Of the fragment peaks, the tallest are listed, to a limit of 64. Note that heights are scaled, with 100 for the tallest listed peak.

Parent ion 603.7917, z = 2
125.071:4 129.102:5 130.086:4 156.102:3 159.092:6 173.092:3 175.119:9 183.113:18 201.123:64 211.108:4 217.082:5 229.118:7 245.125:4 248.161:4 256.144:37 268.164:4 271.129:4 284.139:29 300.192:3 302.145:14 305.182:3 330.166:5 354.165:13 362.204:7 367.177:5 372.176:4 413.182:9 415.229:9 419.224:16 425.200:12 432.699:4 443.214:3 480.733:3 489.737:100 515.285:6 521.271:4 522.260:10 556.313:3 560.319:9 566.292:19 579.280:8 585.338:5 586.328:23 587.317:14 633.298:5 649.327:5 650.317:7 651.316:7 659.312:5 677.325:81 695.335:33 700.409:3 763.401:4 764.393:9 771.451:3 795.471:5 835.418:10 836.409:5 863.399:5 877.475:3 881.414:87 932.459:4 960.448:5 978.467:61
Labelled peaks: 248.161 (y2 +TK); 305.182 (y3 +G); 362.204 (y4 +G); 419.224 (y5 +G); 566.292 (y6 +F); 695.335 (y7 +T[Formyl]); 881.414 (y8 +W); 978.467 (y9 +P); 489.737 (y9^2); 229.118 (b2 +EV); 129.102 (y1-H2O); 130.086 (y1-NH3); 677.325 (y7-H2O); 863.399 (y8-H2O); 432.699 (y8-NH3^2); 960.448 (y9-H2O); 480.733 (y9-H2O^2); 211.108 (b2-H2O); 201.123 (a2); 256.144 (int(PW-CO)); 284.139 (int(PW)); 413.182 (int(PWT[Formyl])); 159.092 (W immonium)
Sequence: EVPWT[Formyl]FGGGTK (confidence 90%)
Calculated mass: 1205.5717 Da | Precursor mass error: -2.4 ppm | Intensity explained: 68% | Backbone bonds with an ion: 8 of 10 | Observed mass: 1205.569 Da

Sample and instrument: The sample originates from Mus musculus. For digestion, trypsin was used. Instrument: Orbitrap Fusion Lumos; fragmentation: HCD.